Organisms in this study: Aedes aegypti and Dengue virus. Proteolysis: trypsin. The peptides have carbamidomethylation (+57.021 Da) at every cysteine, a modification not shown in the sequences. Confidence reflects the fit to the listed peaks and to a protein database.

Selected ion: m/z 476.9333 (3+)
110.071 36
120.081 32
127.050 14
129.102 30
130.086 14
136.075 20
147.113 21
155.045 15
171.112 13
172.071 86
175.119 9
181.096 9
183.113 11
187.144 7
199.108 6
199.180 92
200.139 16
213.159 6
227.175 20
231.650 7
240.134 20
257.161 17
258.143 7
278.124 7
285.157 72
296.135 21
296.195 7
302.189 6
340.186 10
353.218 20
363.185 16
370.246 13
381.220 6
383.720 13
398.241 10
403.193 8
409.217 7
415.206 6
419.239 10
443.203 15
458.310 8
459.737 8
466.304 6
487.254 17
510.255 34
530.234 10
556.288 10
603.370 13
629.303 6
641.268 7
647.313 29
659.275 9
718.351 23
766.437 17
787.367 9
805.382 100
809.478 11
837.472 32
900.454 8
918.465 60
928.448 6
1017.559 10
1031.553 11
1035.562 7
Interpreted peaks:
- 110.071: imm H
- 120.081: imm F
- 129.102: y1-H2O
- 130.086: y1-NH3
- 147.113: y1
- 171.112: IG internal
- 172.071: GN internal
- 199.180: a2
- 227.175: b2
- 258.143: y2-H2O
- 278.124: SAH-H2O internal
- 285.157: IGN internal
- 296.135: SAH internal
- 363.185: y3
- 370.246: a4
- 398.241: b4
- 403.193: y7(2+)
- 409.217: LSAH internal
- 443.203: SAHF internal
- 459.737: y8(2+)
- 510.255: y4
- 629.303: y5-H2O
- 647.313: y5
- 718.351: y6
- 787.367: y7-H2O
- 805.382: y7
- 900.454: y8-H2O
- 918.465: y8
- 1031.553: y9
Rank 1: IIGNLLSAHFSEK
Match probability: 0.99
Molecular formula: C65H105N17O19 | Backbone bonds with an ion: 9 of 12